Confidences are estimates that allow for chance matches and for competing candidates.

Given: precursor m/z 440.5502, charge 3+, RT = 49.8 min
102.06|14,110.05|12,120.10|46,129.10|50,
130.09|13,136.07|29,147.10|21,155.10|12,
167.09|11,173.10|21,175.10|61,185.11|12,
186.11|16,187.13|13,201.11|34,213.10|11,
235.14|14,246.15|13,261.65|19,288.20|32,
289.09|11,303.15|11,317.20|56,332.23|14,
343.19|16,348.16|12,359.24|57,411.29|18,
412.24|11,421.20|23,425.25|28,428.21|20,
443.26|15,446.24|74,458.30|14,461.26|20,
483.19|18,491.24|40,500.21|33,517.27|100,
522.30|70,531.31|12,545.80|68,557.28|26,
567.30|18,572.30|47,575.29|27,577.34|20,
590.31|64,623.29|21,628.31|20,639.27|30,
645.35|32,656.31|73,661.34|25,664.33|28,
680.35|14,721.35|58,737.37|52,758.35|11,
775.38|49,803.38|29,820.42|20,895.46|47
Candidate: DNNRVGFAEAAR
Confidence: 0.99
PTMs: none
Calculated monoisotopic mass: 1318.6378 Da
Precursor mass error: -6.8 ppm
Intensity explained: 35%
Taxon: Homo sapiens
Neutral mass: 1318.629 Da
Order not fixed by the main ion series: D1-N2, N3-R4, A11-R12
Identified fragments:
246.15,y2+
317.20,y3+
446.24,y4+
483.19,b4-NH3+
500.21,b4+
517.27,y5+
545.80,y10++
628.31,a6+
639.27,b6-NH3+
656.31,b6+
664.33,y6+
721.35,y7+
775.38,a7+
803.38,b7+
820.42,y8+

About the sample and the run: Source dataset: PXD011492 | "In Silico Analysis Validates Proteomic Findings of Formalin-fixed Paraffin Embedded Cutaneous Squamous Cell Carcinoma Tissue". Organism(s): Homo sapiens. The proteins had been digested by trypsin. For these measurements the instrument was LTQ Orbitrap.